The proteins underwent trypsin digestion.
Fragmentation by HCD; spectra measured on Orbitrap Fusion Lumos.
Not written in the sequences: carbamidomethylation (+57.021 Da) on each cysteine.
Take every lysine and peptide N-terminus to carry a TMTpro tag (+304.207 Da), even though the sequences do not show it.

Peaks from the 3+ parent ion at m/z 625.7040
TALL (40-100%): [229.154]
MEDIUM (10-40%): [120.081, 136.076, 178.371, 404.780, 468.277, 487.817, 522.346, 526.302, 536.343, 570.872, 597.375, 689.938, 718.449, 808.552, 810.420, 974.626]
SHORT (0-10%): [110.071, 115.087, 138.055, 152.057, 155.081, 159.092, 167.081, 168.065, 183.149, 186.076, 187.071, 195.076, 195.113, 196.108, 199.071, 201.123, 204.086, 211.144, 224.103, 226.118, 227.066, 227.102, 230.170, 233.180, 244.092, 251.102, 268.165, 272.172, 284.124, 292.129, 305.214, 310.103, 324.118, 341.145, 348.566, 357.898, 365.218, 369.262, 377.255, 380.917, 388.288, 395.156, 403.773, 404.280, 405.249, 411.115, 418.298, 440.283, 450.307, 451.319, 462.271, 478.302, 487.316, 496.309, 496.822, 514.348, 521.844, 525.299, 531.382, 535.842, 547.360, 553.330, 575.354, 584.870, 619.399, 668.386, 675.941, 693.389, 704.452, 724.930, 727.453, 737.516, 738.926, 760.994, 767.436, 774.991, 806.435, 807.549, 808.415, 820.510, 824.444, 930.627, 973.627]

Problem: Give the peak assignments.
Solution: 211.144 is y2-H2O; 229.154 is y2; 268.165 is internal-PLG; 305.214 is intact tag; 365.218 is internal-PPLG; 369.262 is b1++; 404.780 is b2++; 405.249 is internal-PPPL; 462.271 is internal-PPPLG; 478.302 is internal-PPLGL; 487.817 is b4-H3PO4++; 536.343 is b5-H3PO4++; 575.354 is internal-PPPLGL; 584.870 is b6-H3PO4++; 689.938 is b8-H3PO4++; 718.449 is b9-H3PO4++; 737.516 is b1; 738.926 is b8++; 767.436 is b9++; 774.991 is b10-H3PO4++; 808.552 is b2; 974.626 is b4-H3PO4

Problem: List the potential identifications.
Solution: {"KAPS(ph)PPPLGLPL": "confident, 99%"}

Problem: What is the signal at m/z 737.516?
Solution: m/z 737.516 = b1; the first residue (K), charge 1+.

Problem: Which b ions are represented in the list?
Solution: b1, b2, b8 and b9.

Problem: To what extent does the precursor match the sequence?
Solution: The deviation from the calculated m/z of 625.7049 is -1.4 ppm.